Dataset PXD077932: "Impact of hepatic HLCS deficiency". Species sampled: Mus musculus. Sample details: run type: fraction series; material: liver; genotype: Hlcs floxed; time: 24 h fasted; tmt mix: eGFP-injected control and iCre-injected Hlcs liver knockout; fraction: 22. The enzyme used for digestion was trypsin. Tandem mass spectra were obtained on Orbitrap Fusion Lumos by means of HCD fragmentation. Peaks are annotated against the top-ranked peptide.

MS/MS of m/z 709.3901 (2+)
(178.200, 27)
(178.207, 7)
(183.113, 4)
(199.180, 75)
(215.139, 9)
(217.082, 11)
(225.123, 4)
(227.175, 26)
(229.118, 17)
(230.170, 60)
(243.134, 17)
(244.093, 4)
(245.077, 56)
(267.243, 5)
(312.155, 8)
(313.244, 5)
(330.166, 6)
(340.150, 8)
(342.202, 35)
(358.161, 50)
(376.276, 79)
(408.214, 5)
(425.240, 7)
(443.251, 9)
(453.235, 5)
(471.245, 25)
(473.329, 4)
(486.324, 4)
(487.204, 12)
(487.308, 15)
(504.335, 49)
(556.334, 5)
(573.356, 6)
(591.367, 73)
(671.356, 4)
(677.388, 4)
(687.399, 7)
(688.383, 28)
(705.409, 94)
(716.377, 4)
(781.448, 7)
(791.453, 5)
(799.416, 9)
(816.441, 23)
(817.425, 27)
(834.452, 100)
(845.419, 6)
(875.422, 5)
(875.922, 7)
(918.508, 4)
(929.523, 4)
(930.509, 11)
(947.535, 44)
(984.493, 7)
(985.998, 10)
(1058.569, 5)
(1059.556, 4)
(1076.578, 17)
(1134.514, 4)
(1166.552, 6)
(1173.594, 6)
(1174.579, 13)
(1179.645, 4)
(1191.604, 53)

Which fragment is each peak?
376.276 is y1 +K[+229.1629]; 504.335 is y2 +Q; 591.367 is y3 +S; 705.409 is y4 +N; 834.452 is y5 +E; 947.535 is y6 +L; 1076.578 is y7 +E; 1191.604 is y8 +D; 227.175 is b2 +LI; 342.202 is b3 +D; 471.245 is b4 +E; 486.324 is y2-18; 487.308 is y2-17; 573.356 is y3-18; 687.399 is y4-18; 688.383 is y4-17; 816.441 is y5-18; 817.425 is y5-17; 929.523 is y6-18; 930.509 is y6-17; 1058.569 is y7-18; 1059.556 is y7-17; 1173.594 is y8-18; 1174.579 is y8-17; 453.235 is b4-18; 199.180 is a2; 443.251 is a4; 215.139 is internal-EL-28; 217.082 is internal-DE-28; 225.123 is internal-EL-18; 229.118 is internal-ID; 243.134 is internal-EL; 244.093 is internal-EN; 245.077 is internal-DE; 340.150 is internal-IDE-18; 358.161 is internal-IDE; 487.204 is internal-DELE; 230.170 is cleaved tag

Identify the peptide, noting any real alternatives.
LIDELENSQK[+229.1629]
How sure: almost certain, 99%

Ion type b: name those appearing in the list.
b2, b3 and b4.

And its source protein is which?
Kinesin-like protein KIF21A (Kif21a, Q9QXL2), residues 662 to 671.